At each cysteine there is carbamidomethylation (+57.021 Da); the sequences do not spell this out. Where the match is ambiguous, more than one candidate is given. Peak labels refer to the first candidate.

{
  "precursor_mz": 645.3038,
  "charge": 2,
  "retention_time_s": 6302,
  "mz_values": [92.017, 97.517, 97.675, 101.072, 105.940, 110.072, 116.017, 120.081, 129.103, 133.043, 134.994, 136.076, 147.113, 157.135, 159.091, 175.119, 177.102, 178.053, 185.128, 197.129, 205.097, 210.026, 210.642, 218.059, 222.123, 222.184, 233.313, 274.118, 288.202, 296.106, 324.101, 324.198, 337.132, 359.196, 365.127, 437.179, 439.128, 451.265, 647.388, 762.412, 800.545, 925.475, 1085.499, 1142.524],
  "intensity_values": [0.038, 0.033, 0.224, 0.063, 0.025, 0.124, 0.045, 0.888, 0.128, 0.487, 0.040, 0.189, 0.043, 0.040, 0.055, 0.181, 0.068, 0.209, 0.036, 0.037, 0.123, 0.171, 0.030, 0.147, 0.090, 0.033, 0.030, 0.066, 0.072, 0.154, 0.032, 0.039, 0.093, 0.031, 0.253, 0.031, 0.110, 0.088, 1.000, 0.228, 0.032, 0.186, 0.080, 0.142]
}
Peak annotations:
* 175.119 = y1
* 288.202 = y2
* 451.265 = y3
* 647.388 = y5
* 324.198 = y5^2+
* 762.412 = y6
* 925.475 = y7
* 1085.499 = y8
* 1142.524 = y9
* 205.097 = b2
* 365.127 = b3
* 177.102 = a2
* 337.132 = a3
* 197.129 = int PV
* 218.059 = int GC
* 296.106 = int CY-CO
* 324.101 = int CY
* 439.128 = int CYD
* 120.081 = immonium F
* 133.043 = immonium C(cam)
* 136.076 = immonium Y
Shortlist:
1) FGCYDPVYLR, confident
Elemental formula: C60H84N14O16S
Theoretical neutral mass: 1288.5910 Da
Error: +1.6 ppm
Intensity explained: 74%
Cleavages seen: 8 of 9
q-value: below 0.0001

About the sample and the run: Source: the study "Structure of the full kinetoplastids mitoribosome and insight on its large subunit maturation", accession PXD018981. The study's record names Leishmania tarentolae and Trypanosoma cruzi cruzi. Proteolytic enzyme: trypsin. Data were collected with HCD fragmentation on Q Exactive.